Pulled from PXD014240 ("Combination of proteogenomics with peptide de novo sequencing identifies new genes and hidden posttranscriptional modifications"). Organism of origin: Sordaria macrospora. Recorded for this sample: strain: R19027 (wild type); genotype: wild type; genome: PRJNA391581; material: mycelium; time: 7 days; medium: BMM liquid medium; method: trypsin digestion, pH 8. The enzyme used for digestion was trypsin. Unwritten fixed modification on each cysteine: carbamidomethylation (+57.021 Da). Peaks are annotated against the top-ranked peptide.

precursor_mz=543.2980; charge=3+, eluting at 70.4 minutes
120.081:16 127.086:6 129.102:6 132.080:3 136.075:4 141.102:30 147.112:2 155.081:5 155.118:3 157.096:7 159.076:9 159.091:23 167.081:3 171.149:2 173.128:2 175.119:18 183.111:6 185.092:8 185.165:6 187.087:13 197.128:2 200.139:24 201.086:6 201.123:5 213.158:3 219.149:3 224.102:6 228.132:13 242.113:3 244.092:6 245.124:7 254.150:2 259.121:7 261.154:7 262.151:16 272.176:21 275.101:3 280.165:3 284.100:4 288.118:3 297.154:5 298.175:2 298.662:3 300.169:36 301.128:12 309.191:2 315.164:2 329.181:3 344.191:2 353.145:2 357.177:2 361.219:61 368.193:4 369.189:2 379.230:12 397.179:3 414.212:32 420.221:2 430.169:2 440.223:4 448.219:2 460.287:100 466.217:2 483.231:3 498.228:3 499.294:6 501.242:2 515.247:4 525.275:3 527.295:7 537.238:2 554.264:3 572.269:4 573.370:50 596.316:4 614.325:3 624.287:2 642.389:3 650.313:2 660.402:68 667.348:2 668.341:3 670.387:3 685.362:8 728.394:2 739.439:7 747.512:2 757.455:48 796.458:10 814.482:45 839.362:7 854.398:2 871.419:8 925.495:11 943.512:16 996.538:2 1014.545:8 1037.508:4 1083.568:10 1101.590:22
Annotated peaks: 175.12: y1 +R, 262.15: y2 +S, 361.22: y3 +V, 460.29: y4 +V, 573.37: y5 +L, 660.40: y6 +S, 757.46: y7 +P, 379.23: y7²⁺, 814.48: y8 +G, 943.51: y9 +E, 1014.55: y10 +A, 1101.59: y11 +S, 300.17: b2 +LW, 414.21: b3 +N, 527.30: b4 +I, 614.33: b5 +S, 685.36: b6 +A, 871.42: b8 +EG, 245.12: y2-NH3, 344.19: y3-NH3, 642.39: y6-H2O, 739.44: y7-H2O, 796.46: y8-H2O, 925.50: y9-H2O, 996.54: y10-H2O, 1083.57: y11-H2O, 397.18: b3-NH3, 596.32: b5-H2O, 667.35: b6-H2O, 668.34: b6-NH3, 854.40: b8-NH3, 1037.51: b10-H2O, 272.18: a2, 127.09: internal GP-CO, 155.08: internal GP, 157.10: internal PS-CO, 159.08: internal SA, 167.08: internal PS-H2O, 173.13: internal IS-CO, 183.11: internal IS-H2O, 185.09: internal PS, 185.17: internal LV-CO, 200.14: internal NI-CO, 201.09: internal AE, 201.12: internal IS, 213.16: internal LV, 224.10: internal GPS-H2O, 228.13: internal NI, 242.11: internal GPS, 280.17: internal PSL-H2O, 288.12: internal SAE, 297.15: internal NIS-H2O, 298.18: internal PSL, 301.13: internal WN, 315.16: internal NIS, 501.24: internal WNIS, 159.09: imm W
Best hit: LWNISAEGPSLVVSR 99%
Modifications: none
Calculated mass: 1626.8730 Da
Share of listed intensity explained: 81%
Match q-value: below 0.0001
Taxon: Sordaria macrospora
Precursor neutral mass: 1626.872 Da
Order not fixed by the main ion series: L1-W2